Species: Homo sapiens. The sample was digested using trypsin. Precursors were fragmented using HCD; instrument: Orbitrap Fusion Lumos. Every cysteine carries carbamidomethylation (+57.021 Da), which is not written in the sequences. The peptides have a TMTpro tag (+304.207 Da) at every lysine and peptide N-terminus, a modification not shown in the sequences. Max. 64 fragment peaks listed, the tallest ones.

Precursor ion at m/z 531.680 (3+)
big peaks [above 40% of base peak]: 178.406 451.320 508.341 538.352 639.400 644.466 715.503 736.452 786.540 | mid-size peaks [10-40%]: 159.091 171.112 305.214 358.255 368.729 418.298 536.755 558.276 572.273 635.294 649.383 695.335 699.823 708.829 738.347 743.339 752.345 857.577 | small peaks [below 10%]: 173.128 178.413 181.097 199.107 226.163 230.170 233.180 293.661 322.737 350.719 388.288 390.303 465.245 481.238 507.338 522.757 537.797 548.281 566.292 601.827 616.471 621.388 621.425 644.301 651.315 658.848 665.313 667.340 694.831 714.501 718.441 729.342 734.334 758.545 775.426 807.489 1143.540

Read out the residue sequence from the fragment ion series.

The precursor has m/z 531.680 and charge 3+, which gives a neutral mass of 1592.018 Da.

From the C-terminus, the y series, with water plus one proton (19.018) as its origin:
y1 451.320: +432.302 = K(+304.21)
y2 538.352: +87.032 = S
y3 639.400: +101.048 = T
y4 736.452: +97.052 = P
y5 807.489: +71.037 = A
Last y ion to MH+: 785.54 = a gap (residues unknown)

b series, read from the N-terminus, beginning at a proton (1.007):
b1 418.298: +417.291 = L/I with the terminal +304.21
b3 644.466: +226.168 = perhaps L/I + L/I
b4 715.503: +71.037 = A
b5 786.540: +71.037 = A
b6 857.577: +71.037 = A

That gives L[226.168 Da]AAAPTSK; these steps do not settle the rest. L stands for leucine or isoleucine, which have the same mass.

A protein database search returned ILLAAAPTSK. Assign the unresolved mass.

226.168: LL, 226.168 by calculation
Calculated mass 1592.016 Da; observed 1592.018 Da.

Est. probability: 0.99
Marked peaks: 171.112 (int(PT-CO)) | 181.097 (int(PT-H2O)) | 199.107 (int(PT)) | 226.163 (y1 2+) | 305.214 (cleaved tag) | 368.729 (y4 2+) | 390.303 (a1) | 418.298 (b1) | 451.320 (y1) | 538.352 (y2) | 616.471 (a3) | 621.388 (y3-H2O) | 639.400 (y3) | 644.466 (b3) | 715.503 (b4) | 718.441 (y4-H2O) | 736.452 (y4) | 758.545 (a5) | 786.540 (b5) | 807.489 (y5) | 857.577 (b6)